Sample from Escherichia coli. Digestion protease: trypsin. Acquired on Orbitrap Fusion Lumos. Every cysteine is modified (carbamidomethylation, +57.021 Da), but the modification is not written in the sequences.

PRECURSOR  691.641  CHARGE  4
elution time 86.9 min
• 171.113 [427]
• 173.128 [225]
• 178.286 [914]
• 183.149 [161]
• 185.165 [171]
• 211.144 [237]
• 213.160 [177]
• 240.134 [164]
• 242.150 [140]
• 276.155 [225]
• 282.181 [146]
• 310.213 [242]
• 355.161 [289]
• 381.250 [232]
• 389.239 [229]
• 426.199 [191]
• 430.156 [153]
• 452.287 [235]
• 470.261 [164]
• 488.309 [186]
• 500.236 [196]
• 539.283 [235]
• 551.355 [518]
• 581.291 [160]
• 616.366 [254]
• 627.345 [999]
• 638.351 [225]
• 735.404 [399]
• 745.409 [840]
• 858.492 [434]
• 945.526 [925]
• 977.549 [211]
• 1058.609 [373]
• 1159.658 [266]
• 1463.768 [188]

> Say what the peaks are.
{"276.155": "y(2) +EK", "389.239": "y(3) +I", "488.309": "y(4) +V", "616.366": "y(5) +Q", "745.409": "y(6) +E", "858.492": "y(7) +I", "945.526": "y(8) +S", "1058.609": "y(9) +L", "1159.658": "y(10) +T", "171.113": "b(2) +AV", "242.150": "b(3) +A", "452.287": "b(5) +PL", "551.355": "b(6) +V", "183.149": "int PL-CO", "185.165": "int LV-CO", "211.144": "int PL", "213.160": "int LV", "240.134": "int PAA", "282.181": "int APL", "310.213": "int PLV", "355.161": "int PAAD", "381.250": "int VAPL", "426.199": "int PAADA", "470.261": "int IEQV", "539.283": "int PAADAL"}

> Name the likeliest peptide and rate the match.
AVAPLVPAADALVLDSTTLSIEQVIEK, 0.99

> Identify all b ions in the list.
b2, b3, b5 and b6.

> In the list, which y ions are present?
y2, y3, y4, y5, y6, y7, y8, y9 and y10.